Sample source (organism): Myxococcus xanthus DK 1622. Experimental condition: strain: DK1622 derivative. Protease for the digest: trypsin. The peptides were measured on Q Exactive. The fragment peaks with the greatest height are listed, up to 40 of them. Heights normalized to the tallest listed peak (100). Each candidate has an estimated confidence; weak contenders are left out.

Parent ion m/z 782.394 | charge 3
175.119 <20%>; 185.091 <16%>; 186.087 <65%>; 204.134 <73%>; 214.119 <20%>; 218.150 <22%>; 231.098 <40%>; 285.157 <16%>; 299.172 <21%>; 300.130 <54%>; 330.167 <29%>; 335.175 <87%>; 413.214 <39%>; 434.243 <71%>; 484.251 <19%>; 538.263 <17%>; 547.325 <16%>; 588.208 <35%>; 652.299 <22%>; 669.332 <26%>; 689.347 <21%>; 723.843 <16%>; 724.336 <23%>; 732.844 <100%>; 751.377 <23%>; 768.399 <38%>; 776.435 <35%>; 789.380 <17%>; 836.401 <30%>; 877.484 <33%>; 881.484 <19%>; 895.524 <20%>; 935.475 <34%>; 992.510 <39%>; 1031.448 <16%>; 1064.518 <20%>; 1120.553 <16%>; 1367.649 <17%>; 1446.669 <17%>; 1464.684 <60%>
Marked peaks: PS internal 185.091, b2 186.087, y2 204.134, GGV internal 214.119, AGGV internal 285.157, ANI internal 299.172, b3 300.130, y3 335.175, b4 413.214, y4 434.243, b5 484.251, b6-NH3 538.263, y5 547.325, PSC[Carbamidomethyl]QD internal 588.208, b8-NH3 652.299, b8 669.332, y14-H2O^2 723.843, y14-NH3^2 724.336, y14^2 732.844, b9-NH3 751.377, b9 768.399, y8 776.435, y15^2 789.380, y9 877.484, b10 881.484, y10 992.510, y14-H2O 1446.669, y14 1464.684
ID: NANIAAGGVLPSC[Carbamidomethyl]QDTGTAIVMGK
Reliability: 99%
Modifications: carbamidomethylation on C13
Chemical formula: C97H165N29O34S2
Theoretical neutral mass: 2344.1515 Da
Share of listed intensity explained: 78%
Bond coverage: 14 of 23
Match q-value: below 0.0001
Organism: Myxococcus xanthus
Residues whose order the peaks leave open: N1-A2, A6-G8, P11-Q14, G17-A19, G23-K24